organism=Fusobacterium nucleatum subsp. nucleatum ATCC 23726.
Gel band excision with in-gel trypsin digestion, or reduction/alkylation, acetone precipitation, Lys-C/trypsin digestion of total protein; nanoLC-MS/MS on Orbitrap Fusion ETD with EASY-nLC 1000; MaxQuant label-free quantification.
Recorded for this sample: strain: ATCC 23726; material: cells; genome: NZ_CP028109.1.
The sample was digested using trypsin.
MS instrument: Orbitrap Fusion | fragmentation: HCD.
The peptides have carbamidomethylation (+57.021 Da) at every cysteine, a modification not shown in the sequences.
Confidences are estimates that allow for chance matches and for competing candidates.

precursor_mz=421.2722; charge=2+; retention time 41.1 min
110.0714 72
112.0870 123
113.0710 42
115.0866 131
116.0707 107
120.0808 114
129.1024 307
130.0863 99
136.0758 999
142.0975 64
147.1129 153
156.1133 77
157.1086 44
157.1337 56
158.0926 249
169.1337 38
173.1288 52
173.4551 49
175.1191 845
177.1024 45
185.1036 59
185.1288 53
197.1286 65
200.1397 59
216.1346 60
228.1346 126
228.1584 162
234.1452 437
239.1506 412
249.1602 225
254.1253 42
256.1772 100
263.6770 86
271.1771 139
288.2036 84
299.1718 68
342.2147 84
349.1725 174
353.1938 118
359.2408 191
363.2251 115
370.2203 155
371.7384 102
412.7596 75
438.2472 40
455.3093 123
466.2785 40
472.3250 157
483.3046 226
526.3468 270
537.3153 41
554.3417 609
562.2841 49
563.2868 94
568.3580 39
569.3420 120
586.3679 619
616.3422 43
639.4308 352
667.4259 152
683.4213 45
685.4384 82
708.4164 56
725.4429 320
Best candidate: VRNLALR
Certainty: very strong
Also possible: none
Modified residues: none | Molecular formula: C36H68N14O9 | Monoisotopic mass: 840.5294 Da | Mass error: +0.6 ppm | Explained intensity: 60% | Bond coverage: 6 of 6 | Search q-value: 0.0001 | Taxon: Fusobacterium nucleatum
Matched peaks: [(112.0870, "R-NH3 immonium"), (157.1086, "y1-H2O"), (157.1337, "LA-CO internal"), (158.0926, "y1-NH3"), (175.1191, "y1"), (185.1288, "LA internal"), (200.1397, "NL-CO internal"), (228.1346, "NL internal"), (239.1506, "b2-NH3"), (256.1772, "b2"), (271.1771, "y2-NH3"), (288.2036, "y2"), (299.1718, "NLA internal"), (342.2147, "y3-NH3"), (353.1938, "b3-NH3"), (359.2408, "y3"), (363.2251, "y6-NH3++"), (370.2203, "b3"), (371.7384, "y6++"), (412.7596, "precursor-NH3++"), (455.3093, "a4"), (466.2785, "b4-NH3"), (472.3250, "y4"), (483.3046, "b4"), (526.3468, "a5"), (537.3153, "b5-NH3"), (554.3417, "b5"), (569.3420, "y5-NH3"), (586.3679, "y5"), (639.4308, "a6"), (667.4259, "b6"), (725.4429, "y6-NH3")]